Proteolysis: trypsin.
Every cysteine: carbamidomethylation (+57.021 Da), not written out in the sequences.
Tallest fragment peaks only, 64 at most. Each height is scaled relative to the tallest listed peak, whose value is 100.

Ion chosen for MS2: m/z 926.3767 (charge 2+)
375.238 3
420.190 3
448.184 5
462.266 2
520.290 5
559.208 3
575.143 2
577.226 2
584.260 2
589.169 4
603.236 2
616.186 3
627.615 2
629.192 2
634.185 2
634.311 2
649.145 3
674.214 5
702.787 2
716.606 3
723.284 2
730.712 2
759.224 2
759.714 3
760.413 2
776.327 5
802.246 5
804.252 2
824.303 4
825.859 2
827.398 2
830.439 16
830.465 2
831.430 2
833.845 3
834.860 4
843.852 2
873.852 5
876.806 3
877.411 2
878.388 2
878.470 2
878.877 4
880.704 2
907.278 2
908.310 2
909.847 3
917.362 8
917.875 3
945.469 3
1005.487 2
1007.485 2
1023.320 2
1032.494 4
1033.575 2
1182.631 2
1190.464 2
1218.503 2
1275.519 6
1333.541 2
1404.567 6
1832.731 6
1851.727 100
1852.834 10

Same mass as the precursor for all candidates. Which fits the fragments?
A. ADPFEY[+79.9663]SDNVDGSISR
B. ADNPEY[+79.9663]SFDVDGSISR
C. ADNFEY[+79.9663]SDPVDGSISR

C, sequence ADNFEY[+79.9663]SDPVDGSISR. How many b and y ions does each candidate match? 3 for A, 4 for B and 13 for C.

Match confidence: very high, 99%
Fragment matches:
y8 830.439
precursor-18^2 917.362
y11 1275.519
y12 1404.567
y13^2 776.327
b6-18 802.246
b4 448.184
y10 1032.494
b5-18 559.208
precursor-17^2 917.875
y9 945.469
y3 375.238
a4 420.190
y12^2 702.787
b5 577.226
y6 634.311
b7 907.278
y4 462.266